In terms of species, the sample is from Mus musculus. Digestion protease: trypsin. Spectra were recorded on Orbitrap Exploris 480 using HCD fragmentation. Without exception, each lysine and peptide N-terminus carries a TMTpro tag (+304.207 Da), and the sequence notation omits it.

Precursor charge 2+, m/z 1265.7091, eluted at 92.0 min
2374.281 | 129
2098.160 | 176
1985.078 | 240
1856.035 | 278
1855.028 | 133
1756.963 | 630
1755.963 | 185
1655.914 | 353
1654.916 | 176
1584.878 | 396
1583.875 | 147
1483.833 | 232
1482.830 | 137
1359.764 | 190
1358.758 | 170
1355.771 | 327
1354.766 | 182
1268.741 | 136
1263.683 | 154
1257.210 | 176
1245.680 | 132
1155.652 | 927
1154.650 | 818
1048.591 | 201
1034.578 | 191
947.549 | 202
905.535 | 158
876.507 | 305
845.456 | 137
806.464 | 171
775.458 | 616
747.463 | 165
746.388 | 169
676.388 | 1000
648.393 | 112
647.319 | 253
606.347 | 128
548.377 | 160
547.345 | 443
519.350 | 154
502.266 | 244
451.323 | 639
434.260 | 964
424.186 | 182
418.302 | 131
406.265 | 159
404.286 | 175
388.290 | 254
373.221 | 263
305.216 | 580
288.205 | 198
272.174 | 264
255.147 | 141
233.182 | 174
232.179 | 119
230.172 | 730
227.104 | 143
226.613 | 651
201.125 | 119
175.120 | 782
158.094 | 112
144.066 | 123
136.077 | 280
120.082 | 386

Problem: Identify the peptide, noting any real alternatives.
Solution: EIEVTATQSIPSLLLEETPR, probability 99%

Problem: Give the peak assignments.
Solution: y1 = 175.120 | y2 = 272.174 | y3 = 373.221 | y4 = 502.266 | y10 = 1154.650 | y12 = 1354.766 | y13 = 1482.830 | y14 = 1583.875 | y15 = 1654.916 | y16 = 1755.963 | y17 = 1855.028 | b1 = 434.260 | b2 = 547.345 | b3 = 676.388 | b4 = 775.458 | b5 = 876.507 | b6 = 947.549 | b7 = 1048.591 | b9 = 1263.683 | y1-NH3 = 158.094 | y2-NH3 = 255.147 | b9-H2O = 1245.680 | b10-H2O = 1358.758 | a1 = 406.265 | a2 = 519.350 | a3 = 648.393 | a4 = 747.463 | int(VT) = 201.125 | whole tag = 305.216 | y10 M+1 = 1155.652 | b10-H2O M+1 = 1359.764 | y13 M+1 = 1483.833 | y17 M+1 = 1856.035

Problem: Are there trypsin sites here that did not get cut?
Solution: Zero missed sites.

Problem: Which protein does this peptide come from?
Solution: Isoform 4 of Microtubule-associated protein 4 (Map4, P27546-4), residues 464 to 483 (shared; other genes: 1).

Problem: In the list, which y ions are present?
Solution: y1, y2, y3, y4, y10, y12, y13, y14, y15, y16 and y17.

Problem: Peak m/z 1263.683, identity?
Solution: Identity of m/z 1263.683: b9 - the first 9 residues (EIEVTATQS), charge 1+.